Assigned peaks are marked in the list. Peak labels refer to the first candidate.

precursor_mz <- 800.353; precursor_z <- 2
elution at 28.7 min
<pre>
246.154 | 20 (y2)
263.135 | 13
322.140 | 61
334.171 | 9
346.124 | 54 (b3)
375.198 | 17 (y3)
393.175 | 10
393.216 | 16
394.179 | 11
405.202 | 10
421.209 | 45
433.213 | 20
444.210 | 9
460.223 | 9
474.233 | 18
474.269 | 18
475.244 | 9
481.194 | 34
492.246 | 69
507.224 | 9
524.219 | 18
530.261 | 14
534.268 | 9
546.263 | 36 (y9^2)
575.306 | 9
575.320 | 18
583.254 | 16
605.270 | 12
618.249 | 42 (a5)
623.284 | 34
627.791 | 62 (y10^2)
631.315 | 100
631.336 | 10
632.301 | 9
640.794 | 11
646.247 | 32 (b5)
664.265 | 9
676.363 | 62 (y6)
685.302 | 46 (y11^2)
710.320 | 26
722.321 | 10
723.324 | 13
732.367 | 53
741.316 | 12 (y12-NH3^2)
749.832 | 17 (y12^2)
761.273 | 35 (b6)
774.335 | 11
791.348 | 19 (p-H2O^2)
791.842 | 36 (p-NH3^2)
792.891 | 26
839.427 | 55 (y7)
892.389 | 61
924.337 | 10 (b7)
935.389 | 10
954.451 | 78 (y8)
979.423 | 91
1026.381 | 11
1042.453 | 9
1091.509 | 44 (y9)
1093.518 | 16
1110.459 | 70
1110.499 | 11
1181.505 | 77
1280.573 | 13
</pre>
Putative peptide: TEDYHDYSTIEAR - confident, 99%
Intensity explained: 37%
Backbone bonds with an ion: 9 of 12
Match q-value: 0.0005
Precursor neutral mass: 1598.691 Da

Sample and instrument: Organism of origin: Adineta vaga. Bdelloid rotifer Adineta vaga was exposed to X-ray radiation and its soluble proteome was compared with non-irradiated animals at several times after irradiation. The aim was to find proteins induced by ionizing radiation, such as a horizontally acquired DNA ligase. The sample: material: whole animal soluble protein extract. The proteins had been digested by trypsin. The data come from timsTOF Pro.